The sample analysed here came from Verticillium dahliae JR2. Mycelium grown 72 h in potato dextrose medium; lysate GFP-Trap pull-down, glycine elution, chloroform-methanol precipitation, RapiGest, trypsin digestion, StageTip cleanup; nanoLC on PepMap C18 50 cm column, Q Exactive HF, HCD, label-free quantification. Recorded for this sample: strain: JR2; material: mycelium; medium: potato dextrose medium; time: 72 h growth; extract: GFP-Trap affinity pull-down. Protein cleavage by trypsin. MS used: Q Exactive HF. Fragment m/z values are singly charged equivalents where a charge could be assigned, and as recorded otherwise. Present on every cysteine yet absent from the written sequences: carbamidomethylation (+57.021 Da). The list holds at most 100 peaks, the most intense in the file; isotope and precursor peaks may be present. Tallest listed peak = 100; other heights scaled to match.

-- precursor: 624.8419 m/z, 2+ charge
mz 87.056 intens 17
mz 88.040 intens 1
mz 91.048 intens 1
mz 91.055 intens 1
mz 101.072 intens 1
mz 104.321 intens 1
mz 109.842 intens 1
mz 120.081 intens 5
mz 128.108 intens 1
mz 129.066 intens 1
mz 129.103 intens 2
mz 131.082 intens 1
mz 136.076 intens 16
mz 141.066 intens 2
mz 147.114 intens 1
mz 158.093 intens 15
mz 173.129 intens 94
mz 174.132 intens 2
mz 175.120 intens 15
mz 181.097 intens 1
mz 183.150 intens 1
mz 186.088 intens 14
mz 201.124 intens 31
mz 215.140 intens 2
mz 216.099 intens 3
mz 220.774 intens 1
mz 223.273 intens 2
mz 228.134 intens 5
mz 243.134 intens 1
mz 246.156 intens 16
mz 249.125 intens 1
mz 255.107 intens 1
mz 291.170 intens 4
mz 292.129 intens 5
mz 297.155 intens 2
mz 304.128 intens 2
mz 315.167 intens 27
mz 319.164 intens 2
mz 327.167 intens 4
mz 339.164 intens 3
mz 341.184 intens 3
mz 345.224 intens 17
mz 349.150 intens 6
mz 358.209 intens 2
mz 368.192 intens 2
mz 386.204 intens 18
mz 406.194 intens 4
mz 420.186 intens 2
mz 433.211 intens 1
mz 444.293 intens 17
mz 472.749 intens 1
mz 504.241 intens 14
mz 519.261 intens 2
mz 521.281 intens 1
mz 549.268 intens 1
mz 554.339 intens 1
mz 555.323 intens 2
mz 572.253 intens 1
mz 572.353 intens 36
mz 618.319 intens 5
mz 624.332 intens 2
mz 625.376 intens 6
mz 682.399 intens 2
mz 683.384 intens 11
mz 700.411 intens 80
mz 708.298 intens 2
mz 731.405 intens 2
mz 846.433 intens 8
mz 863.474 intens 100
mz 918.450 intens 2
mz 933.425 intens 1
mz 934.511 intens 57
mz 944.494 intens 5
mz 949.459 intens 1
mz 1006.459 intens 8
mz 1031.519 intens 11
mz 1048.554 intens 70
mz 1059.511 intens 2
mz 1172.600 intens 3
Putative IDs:
- SLNAYQQVVAR	high, 90%
Formula: C54H89N17O17
Bond coverage: 9 of 10
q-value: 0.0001
Protein match: glutamine--fructose-6-phosphate transaminase (isomerizing) (BJF96_g2145, A0A2J8DGY3)
Species: Verticillium dahliae
Precursor neutral mass: 1247.669 Da
Assigned peaks: 175.120 [y1]; 246.156 [y2]; 345.224 [y3]; 444.293 [y4]; 572.353 [y5]; 700.411 [y6]; 863.474 [y7]; 934.511 [y8]; 1048.554 [y9]; 201.124 [b2]; 315.167 [b3]; 386.204 [b4]; 549.268 [b5]; 158.093 [y1-NH3]; 555.323 [y5-NH3]; 683.384 [y6-NH3]; 1031.519 [y9-NH3]; 297.155 [b3-H2O]; 368.192 [b4-H2O]; 173.129 [a2]; 358.209 [a4]; 186.088 [NA internal]; 228.134 [LN internal]; 292.129 [YQ internal]; 349.150 [NAY internal]; 420.186 [YQQ internal]; 87.056 [Imm-N]; 101.072 [Imm-Q]; 136.076 [Imm-Y]; 174.132 [a2 isotope]